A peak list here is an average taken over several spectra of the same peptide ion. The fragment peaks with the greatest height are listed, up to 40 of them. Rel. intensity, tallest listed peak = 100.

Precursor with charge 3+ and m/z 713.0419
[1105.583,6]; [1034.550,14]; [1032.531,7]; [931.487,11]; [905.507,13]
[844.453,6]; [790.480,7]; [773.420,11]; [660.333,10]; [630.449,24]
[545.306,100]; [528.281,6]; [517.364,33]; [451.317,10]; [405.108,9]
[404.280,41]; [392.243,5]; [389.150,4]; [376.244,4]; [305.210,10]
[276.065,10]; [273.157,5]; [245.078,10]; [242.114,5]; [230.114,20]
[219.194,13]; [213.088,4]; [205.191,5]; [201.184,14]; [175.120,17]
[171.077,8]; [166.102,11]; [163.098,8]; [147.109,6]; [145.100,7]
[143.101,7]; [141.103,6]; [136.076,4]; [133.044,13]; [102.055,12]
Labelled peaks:
y1 +R 175.120
y5 545.306
y5++ 273.157
y6 +D 660.333
y7 +L 773.420
y8 +A 844.453
y9 +S 931.487
y10 +T 1032.531
b1 +(itraq8)-V 404.280
b2 +L 517.364
b3 +L 630.449
b4 +C(cam) 790.480
b5 +D 905.507
b6 +E 1034.550
b7 +A 1105.583
y5-NH3 528.281
int(DP) 213.088
int(DE) 245.078
int(C(cam)D) 276.065
int(LC(cam)D) 389.150
int(C(cam)DE) 405.108
Imm-E 102.055
Imm-C(cam) 133.044
tag ion 305.210
Candidate peptides:
* (itraq8)-VLLC(cam)DEATSALDPATTR	high
Chemical formula: C83[13C]7H153N24[15N]O32S
Explained intensity: 74%
Cleavages seen: 13 of 16
Source protein: Methionine import ATP-binding protein MetN (metN, P30750)
Residues: 161-177
Species: Escherichia coli

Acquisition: The sample was sourced from Escherichia coli. The technique used to fragment the peptides was HCD.